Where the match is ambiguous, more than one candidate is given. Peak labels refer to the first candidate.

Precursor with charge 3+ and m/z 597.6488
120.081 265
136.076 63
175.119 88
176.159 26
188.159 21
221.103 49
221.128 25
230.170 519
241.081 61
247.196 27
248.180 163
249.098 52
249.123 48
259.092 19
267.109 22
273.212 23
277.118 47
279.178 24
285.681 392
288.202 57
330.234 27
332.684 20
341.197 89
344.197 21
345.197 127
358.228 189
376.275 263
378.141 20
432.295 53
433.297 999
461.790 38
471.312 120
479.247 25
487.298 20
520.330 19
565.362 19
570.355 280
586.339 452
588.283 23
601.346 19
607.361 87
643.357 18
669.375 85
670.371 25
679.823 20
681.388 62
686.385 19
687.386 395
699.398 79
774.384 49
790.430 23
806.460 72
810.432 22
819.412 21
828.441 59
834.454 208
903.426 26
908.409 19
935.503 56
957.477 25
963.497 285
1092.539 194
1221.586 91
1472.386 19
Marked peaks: 376.28: y1+, 433.30: y2+, 570.36: y3+, 285.68: y3++, 699.40: y4+, 828.44: y5+, 957.48: y6+, 479.25: y6++, 358.23: b1+, 471.31: b2+, 586.34: b3+, 687.39: b4+, 834.45: b5+, 963.50: b6+, 1092.54: b7+, 1221.59: b8+, 679.82: b9++, 681.39: y4-H2O+, 341.20: y4-H2O++, 810.43: y5-H2O+, 669.38: b4-H2O+, 330.23: a1+, 806.46: a5+, 935.50: a6+, 221.13: int TF-CO, 241.08: int EE-H2O, 249.10: int EH-H2O, 249.12: int TF, 259.09: int EE, 267.11: int EH, 277.12: int FE, 120.08: immonium F, 230.17: tag ion
Best match: [TMT6plex]-QLDTFEEEHGK[TMT6plex] (almost certain)
Theoretical neutral mass: 1789.9252 Da | Error: -0.4 ppm | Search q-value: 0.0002 | From protein: Nesprin-2 (SYNE2, Q8WXH0) | Position in protein: 3037-3047 | Protein's organism: Homo sapiens | Precursor neutral mass: 1789.925 Da

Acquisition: The sample is from Homo sapiens. Sample details: material: lung tissue; clinical group: never-smoker lung adenocarcinoma without EGFR or ALK alteration; extract: tryptic peptides, high-pH reversed-phase fraction, global proteome; fraction: 17. Proteolysis was carried out with trypsin. Which instrument and fragmentation? Q Exactive and HCD.